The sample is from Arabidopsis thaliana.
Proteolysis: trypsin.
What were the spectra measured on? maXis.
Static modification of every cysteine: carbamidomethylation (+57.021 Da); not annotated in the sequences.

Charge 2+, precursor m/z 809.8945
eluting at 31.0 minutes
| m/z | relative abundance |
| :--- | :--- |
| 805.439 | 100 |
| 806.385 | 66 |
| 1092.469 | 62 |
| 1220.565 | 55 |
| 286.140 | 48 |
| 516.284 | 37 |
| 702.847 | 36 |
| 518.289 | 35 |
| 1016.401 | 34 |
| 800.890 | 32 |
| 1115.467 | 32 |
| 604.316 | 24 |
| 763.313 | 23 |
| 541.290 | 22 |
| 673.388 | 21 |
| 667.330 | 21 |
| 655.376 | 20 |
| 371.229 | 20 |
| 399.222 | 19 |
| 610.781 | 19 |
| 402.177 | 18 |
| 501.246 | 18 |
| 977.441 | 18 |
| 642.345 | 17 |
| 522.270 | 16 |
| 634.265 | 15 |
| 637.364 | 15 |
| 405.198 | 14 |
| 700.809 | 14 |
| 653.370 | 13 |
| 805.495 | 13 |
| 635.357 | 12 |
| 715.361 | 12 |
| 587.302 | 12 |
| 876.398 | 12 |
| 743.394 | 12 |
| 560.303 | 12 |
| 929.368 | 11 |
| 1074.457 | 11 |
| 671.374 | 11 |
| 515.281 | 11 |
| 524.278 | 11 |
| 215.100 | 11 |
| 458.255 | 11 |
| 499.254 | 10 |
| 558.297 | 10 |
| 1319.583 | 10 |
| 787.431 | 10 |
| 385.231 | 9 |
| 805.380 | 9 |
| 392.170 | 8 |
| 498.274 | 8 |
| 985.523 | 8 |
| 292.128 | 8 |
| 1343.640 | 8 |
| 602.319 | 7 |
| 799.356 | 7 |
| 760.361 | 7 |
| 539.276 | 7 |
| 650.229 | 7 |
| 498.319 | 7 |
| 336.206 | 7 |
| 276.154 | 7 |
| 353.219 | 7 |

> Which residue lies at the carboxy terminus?
Lysine (K)

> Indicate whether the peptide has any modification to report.
None to report.

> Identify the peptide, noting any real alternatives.
VDAIKDTLENDEEK
Probability: 99%
Also possible: nothing close

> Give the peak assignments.
276.154 (y2); 405.198 (y3); 634.265 (y5); 763.313 (y6); 876.398 (y7); 977.441 (y8); 1092.469 (y9); 1220.565 (y10); 610.781 (y10²⁺); 667.330 (y11²⁺); 702.847 (y12²⁺); 760.361 (y13²⁺); 215.100 (b2); 286.140 (b3); 399.222 (b4); 642.345 (b6); 743.394 (b7); 985.523 (b9); 1343.640 (b12); 1074.457 (y9-H2O); 371.229 (a4); 800.890 (precursor-H2O²⁺)

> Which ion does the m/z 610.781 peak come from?
The peak at m/z 610.781 is assigned to y10²⁺, which represents the last 10 residues (KDTLENDEEK), charge 2+.

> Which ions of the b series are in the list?
b2, b3, b4, b6, b7, b9 and b12.

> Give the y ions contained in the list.
y2, y3, y5, y6, y7, y8, y9, y10, y11, y12 and y13.